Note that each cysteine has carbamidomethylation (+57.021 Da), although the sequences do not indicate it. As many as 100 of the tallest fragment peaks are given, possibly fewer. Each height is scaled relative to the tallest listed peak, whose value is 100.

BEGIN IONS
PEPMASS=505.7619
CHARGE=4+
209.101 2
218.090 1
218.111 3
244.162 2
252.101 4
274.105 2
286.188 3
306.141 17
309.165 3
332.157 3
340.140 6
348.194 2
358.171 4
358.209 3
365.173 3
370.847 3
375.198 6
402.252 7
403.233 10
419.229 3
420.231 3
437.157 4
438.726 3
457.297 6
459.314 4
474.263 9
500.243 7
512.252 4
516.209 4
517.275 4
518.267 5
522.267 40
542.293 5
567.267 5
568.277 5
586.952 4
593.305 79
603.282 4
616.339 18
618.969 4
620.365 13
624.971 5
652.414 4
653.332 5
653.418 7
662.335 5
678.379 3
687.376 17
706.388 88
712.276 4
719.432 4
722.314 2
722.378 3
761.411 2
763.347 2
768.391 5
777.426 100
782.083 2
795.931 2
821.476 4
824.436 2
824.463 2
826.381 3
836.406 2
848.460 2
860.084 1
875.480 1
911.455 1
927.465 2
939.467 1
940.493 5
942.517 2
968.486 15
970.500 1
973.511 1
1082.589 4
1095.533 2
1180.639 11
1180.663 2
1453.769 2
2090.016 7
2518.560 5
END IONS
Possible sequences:
#1 INMAHLCVIGSHAVN(deam)GVAR (75%)
Measured neutral mass: 2019.018 Da
Identified fragments: 402.252 y4 | 517.275 y5 | 616.339 y6 | 687.376 y7 | 824.436 y8 | 911.455 y9 | 968.486 y10 | 1180.639 y12 | 1453.769 y14 | 567.267 b5 | 939.467 b8 | 500.243 y5-NH3 | 662.335 b6-H2O | 518.267 b9-NH3++

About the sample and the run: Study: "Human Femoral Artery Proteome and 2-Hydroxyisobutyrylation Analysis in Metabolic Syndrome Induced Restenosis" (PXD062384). Origin (species): Homo sapiens. The protein sample was treated with trypsin for digestion. Spectrometer: timsTOF Pro. Charge deconvolution was applied to those fragments whose charge was readable.